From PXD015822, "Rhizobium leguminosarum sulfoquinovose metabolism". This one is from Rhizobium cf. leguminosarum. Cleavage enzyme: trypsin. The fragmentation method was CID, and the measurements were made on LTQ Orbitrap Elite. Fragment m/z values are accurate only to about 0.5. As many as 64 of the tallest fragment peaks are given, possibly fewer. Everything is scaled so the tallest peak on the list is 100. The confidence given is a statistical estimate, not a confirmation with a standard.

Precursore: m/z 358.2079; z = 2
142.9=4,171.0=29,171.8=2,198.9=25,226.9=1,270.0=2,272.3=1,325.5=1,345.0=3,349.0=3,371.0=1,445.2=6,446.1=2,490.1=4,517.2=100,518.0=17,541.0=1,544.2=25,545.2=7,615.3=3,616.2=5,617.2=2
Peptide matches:
1) VVGDGIR (probable, 90%)
Modified residues: none
Explained intensity: 77%
Bond coverage: 3 of 6
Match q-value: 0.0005
Fragment ions:
a2	171.0
b2	198.9
y2-H2O	270.0
y3	345.0
p-H2O 2+	349.0
b4	371.0
y5	517.2
y5 isotope	518.0
y6	616.2
y6 isotope	617.2